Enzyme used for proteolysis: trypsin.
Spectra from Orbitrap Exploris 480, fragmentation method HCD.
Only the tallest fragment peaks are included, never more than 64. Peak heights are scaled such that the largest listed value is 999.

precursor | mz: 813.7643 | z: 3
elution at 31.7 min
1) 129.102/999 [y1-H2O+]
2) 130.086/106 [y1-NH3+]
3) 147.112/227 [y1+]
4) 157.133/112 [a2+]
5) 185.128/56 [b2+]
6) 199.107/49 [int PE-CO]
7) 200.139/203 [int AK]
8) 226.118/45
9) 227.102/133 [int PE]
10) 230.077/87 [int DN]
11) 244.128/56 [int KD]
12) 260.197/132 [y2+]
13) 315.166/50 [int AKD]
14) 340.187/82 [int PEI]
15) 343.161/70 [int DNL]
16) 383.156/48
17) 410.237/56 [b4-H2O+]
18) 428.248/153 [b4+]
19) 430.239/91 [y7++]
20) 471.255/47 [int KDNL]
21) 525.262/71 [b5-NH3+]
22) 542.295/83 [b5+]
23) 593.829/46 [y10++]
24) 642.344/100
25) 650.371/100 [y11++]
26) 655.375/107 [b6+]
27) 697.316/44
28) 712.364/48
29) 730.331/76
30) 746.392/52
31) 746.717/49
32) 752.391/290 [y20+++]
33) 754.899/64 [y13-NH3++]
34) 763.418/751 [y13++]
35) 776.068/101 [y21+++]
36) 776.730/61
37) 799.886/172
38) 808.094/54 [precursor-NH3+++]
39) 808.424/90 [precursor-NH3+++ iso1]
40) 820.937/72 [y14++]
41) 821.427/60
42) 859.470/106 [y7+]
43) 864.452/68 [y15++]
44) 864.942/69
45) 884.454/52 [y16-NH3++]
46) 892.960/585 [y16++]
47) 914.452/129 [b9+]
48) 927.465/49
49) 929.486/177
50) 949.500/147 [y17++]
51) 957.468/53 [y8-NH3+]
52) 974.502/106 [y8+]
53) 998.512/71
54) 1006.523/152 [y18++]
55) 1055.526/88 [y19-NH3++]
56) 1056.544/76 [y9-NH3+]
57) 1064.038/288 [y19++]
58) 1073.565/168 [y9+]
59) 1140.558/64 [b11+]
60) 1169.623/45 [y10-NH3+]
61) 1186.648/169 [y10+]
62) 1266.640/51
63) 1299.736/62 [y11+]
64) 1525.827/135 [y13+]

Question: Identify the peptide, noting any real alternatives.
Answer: LAKDNLGSDPEIIVDRNNSQLK 0.99